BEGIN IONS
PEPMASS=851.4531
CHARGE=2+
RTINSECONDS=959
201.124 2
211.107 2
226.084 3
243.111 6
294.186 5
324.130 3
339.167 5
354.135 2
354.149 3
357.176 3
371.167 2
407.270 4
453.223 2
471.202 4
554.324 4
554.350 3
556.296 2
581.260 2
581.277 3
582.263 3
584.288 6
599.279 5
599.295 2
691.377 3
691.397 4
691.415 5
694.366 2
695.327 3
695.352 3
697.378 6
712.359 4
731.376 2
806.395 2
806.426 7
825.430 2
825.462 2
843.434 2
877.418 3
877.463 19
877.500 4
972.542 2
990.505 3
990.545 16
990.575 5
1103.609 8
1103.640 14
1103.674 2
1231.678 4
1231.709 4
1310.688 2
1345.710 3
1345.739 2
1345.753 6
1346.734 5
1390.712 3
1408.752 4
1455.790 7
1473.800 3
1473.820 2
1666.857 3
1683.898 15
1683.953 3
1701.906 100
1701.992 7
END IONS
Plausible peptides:
1. EVQNQLIADHFLFK [99%]
Mods: none
Theoretical neutral mass: 1700.8886 Da
Mass error: +1.8 ppm
Bond coverage: 11 of 13
Measured neutral mass: 1700.892 Da
Order not fixed by the main ion series: E1-V2, F13-K14
What each peak is:
a2	201.12
b2-H2O	211.11
y2	294.19
internal ADH	324.13
b3-H2O	339.17
b3	357.18
y3	407.27
internal ADHF	471.20
y4	554.32
b5-H2O	581.26
b5-NH3	582.26
b5	599.28
y5	691.40
b6-H2O	694.37
b6-NH3	695.33
b6	712.36
y6	806.43
b7	825.46
y7	877.46
y8-H2O	972.54
y8	990.55
y9	1103.64
y10	1231.68
y11	1345.74
b12-H2O	1390.71
b12	1408.75
y12-H2O	1455.79
y12	1473.80
precursor	1701.91

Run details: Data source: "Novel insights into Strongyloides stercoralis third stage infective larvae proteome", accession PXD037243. The material is from Strongyloides stercoralis. Sample details: material: infective third-stage larvae (iL3); time: 3 days agar plate culture; extract: RapiGest SF in TEAB lysate, tryptic digest. The protease used was trypsin. MS instrument: TripleTOF 5600.